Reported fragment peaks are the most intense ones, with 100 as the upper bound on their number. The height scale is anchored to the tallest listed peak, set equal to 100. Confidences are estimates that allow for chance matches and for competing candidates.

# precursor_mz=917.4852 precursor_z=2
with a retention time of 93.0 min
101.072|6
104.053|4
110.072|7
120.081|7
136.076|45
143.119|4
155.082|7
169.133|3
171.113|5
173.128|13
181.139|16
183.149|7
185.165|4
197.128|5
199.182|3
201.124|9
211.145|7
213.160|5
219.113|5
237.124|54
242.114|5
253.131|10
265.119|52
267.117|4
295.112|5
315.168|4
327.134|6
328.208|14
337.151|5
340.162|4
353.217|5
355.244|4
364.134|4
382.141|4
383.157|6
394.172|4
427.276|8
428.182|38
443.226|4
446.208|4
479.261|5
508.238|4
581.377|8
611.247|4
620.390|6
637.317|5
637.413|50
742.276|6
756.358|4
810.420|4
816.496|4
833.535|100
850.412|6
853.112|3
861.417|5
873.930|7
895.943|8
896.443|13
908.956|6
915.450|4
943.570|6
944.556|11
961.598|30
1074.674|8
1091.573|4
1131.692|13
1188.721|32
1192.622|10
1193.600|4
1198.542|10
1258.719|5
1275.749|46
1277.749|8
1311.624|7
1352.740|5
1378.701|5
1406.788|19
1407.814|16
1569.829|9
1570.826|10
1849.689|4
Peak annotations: 181.139 y1; 328.208 y2; 427.276 y3; 637.413 y5; 833.535 y7; 961.598 y8; 1074.674 y9; 1131.692 y10; 1188.721 y11; 1275.749 y12; 1406.788 y13; 265.119 b2; 428.182 b3; 620.390 y5-NH3; 944.556 y8-NH3; 1258.719 y12-NH3; 237.124 a2; 143.119 int(GL-CO); 169.133 int(PV-CO); 171.113 int(GL); 183.149 int(PI-CO); 185.165 int(IV-CO); 197.128 int(PV); 211.145 int(PI); 213.160 int(IV); 267.117 int(YM-CO); 295.112 int(YM); 315.168 int(SGGL); 327.134 int(YY); 364.134 int(YMS-H2O); 382.141 int(YMS); 101.072 Imm-Q; 104.053 Imm-M; 120.081 Imm-F; 136.076 Imm-Y
ID: TYYMSGGLQPVPIVFR(+6.02) (confident)
Modified residues: a heavy SILAC label on R16; Formula: C80[13C]6H130N20O22S; Calculated mass: 1832.9591 Da; Precursor mass error: -1.7 ppm; Bonds covered: 12 of 15; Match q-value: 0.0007; Order not fixed by the main ion series: T1-Y2, P10-V11, P12-I13

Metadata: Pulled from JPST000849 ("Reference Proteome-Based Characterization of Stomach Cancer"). Taxon: Homo sapiens. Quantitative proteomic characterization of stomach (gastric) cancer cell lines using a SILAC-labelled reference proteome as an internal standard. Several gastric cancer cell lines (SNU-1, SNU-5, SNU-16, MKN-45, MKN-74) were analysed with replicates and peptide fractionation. Proteolysis was carried out with trypsin. Mass spectrometer: Q Exactive. Fragmentation method: HCD.